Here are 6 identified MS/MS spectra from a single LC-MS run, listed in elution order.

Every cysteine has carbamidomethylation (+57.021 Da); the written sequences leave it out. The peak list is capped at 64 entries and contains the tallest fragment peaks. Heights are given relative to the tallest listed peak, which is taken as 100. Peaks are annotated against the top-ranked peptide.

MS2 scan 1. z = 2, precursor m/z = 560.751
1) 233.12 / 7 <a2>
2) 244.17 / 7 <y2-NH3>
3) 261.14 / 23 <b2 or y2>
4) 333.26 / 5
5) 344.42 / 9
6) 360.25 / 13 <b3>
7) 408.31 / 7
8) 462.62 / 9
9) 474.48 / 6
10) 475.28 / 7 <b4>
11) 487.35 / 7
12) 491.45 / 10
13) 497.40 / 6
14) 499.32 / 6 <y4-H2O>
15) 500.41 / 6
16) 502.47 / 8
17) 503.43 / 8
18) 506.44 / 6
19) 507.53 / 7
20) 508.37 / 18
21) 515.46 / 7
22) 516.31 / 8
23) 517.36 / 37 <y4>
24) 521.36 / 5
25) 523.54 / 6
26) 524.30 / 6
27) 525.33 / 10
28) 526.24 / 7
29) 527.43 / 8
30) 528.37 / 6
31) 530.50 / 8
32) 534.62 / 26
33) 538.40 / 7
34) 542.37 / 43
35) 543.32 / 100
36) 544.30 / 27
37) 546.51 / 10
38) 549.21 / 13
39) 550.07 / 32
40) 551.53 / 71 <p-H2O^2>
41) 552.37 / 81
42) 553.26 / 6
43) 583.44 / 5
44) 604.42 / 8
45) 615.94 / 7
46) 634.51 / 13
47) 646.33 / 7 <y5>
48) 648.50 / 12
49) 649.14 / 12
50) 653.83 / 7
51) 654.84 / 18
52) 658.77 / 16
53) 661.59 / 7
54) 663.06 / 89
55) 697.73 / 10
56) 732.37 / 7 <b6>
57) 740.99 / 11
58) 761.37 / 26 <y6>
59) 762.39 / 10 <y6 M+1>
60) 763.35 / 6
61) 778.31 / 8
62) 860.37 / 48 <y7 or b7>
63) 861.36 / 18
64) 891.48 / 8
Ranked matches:
- MEVDEQQNK [high]
Molecular formula: C44H73N13O19S | Precursor neutral mass: 1119.487 Da

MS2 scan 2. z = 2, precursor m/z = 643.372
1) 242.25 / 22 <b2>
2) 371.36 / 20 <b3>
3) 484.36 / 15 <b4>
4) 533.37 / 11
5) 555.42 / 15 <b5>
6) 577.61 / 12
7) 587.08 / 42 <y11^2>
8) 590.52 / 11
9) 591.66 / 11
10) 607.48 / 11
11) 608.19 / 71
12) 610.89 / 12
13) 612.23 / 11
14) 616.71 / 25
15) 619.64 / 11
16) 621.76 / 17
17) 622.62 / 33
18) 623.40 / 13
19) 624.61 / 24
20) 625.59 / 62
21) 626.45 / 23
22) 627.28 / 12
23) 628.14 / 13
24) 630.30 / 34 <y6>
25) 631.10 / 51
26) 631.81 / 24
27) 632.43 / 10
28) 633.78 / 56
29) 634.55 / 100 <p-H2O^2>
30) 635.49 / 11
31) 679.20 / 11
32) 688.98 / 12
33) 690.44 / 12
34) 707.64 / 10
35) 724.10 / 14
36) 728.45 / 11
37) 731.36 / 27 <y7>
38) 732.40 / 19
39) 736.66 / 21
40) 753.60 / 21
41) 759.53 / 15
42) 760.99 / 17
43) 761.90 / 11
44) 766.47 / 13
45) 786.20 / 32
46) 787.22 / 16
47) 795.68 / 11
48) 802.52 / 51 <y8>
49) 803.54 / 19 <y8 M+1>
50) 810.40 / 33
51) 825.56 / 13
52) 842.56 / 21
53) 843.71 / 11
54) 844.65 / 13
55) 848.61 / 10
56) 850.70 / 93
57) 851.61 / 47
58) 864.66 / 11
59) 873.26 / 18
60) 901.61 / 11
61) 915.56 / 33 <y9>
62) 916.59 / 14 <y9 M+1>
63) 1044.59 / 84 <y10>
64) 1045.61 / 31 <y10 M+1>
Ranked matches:
- IQEIATEALGLK [high]
Molecular formula: C57H100N14O19 | Precursor neutral mass: 1284.729 Da

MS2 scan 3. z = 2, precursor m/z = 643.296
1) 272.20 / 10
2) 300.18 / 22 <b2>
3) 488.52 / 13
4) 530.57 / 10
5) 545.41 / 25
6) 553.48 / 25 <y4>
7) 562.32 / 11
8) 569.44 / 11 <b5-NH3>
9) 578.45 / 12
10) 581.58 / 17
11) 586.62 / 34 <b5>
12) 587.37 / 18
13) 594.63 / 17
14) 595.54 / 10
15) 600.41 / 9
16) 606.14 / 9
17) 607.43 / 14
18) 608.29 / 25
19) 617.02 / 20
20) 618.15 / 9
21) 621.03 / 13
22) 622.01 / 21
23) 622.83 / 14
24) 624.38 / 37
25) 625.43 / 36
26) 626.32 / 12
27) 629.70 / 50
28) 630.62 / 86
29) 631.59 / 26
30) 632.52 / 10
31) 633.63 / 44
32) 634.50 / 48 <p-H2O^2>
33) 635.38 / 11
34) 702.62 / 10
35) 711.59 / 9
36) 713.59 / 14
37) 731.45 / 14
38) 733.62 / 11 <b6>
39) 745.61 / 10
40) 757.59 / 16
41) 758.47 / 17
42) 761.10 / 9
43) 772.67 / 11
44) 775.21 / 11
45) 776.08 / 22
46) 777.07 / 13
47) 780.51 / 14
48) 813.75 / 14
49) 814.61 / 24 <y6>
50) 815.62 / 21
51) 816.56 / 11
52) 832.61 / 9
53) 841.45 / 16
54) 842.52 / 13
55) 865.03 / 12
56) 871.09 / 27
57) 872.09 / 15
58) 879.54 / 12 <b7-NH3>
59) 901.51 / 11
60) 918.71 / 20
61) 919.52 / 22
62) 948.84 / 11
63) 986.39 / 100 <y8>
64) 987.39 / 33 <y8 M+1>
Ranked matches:
- LWGDNFYNEK [fairly high]
Molecular formula: C60H80N14O18 | Precursor neutral mass: 1284.577 Da

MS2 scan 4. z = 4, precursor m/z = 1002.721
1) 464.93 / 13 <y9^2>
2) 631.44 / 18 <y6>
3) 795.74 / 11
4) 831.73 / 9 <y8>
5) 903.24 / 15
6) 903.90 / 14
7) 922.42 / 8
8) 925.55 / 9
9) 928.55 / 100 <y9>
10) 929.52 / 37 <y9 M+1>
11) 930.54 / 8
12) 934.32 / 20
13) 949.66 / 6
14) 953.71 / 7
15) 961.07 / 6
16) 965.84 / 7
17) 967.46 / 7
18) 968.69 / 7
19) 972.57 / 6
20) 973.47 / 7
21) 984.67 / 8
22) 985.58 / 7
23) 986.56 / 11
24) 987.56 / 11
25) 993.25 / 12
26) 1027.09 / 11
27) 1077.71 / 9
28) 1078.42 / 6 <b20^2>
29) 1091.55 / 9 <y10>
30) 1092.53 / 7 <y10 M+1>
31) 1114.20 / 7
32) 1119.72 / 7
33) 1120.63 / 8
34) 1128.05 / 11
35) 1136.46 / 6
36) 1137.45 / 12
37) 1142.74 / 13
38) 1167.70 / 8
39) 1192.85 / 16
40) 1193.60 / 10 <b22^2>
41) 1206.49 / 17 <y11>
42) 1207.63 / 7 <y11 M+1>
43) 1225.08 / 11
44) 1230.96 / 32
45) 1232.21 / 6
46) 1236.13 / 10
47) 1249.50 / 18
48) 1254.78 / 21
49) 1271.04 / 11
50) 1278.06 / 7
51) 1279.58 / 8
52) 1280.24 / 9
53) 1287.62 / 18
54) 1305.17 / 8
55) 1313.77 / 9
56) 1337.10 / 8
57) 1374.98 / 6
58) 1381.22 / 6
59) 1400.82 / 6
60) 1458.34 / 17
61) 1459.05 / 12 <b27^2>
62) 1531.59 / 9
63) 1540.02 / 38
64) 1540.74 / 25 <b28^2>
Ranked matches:
- LGGIIQPNDGNCHLSPDGM[+15.9949]YTESSNQDYPSISQVAVK [fairly high]
Molecular formula: C169H263N47O62S2 | Precursor neutral mass: 4006.855 Da

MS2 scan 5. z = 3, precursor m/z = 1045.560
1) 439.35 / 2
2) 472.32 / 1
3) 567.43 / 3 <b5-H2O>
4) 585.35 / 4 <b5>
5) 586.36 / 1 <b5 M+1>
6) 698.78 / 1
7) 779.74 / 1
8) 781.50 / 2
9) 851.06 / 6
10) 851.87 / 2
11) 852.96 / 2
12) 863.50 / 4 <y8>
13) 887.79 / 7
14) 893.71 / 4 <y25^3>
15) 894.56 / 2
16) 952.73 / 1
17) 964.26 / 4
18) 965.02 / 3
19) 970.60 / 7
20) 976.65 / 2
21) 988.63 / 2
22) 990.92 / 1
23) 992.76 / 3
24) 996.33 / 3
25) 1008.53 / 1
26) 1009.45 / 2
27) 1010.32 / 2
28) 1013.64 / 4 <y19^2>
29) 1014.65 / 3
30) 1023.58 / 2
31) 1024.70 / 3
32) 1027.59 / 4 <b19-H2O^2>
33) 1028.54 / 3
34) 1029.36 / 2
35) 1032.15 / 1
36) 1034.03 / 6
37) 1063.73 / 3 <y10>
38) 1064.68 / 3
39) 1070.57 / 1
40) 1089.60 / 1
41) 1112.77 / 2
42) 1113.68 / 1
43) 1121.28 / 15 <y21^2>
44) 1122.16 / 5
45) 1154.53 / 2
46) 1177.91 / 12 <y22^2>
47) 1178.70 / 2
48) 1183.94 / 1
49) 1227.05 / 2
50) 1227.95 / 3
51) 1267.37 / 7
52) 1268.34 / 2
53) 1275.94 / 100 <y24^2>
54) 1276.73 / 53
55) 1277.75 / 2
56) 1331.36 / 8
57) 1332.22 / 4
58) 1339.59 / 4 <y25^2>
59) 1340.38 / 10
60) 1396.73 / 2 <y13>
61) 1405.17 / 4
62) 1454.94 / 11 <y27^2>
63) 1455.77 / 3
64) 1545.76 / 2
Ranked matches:
- ILTEQPVINTNTVSIDYLGSLPEGTFGKK [fairly high]
Molecular formula: C141H228N34O46 | Precursor neutral mass: 3133.658 Da

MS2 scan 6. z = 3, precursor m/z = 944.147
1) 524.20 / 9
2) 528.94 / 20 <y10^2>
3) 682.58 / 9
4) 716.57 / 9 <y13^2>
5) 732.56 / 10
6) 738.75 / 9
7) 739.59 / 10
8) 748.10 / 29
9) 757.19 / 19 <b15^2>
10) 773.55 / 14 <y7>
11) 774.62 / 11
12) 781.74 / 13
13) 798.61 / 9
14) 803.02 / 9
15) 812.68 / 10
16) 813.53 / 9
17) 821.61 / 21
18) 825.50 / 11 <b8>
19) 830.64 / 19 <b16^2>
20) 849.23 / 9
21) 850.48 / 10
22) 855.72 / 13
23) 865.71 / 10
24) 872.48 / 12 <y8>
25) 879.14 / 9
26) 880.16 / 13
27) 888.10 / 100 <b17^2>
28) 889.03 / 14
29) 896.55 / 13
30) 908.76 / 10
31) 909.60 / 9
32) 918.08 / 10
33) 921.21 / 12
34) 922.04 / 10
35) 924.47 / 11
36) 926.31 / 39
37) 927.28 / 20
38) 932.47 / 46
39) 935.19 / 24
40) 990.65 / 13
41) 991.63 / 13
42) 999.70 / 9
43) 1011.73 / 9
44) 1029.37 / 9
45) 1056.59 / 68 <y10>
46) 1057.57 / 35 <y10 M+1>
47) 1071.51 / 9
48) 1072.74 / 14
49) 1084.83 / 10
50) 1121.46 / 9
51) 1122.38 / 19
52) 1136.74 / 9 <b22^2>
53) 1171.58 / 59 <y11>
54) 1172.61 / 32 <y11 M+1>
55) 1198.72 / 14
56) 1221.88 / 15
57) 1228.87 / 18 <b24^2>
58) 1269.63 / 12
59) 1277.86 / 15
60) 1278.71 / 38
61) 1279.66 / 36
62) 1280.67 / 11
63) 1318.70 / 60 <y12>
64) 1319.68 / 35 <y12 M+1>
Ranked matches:
- VAANKPDELGDTSTLFDPSVVDAIVEK [fairly high]
Molecular formula: C124H200N30O45 | Precursor neutral mass: 2829.419 Da

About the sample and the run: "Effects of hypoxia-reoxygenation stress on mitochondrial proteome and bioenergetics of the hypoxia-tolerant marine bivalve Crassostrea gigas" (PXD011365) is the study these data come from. The analysed material came from Magallana gigas. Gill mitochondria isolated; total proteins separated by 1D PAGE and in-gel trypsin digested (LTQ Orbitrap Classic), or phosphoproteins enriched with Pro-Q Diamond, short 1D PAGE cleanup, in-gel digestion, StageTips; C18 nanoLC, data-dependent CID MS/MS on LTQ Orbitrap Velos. Experimental condition: material: gill mitochondria; extract: phosphoprotein-enriched mitochondrial proteins. Protease used: trypsin. These are CID spectra. Expect fragment mass errors of up to 0.5 m/z.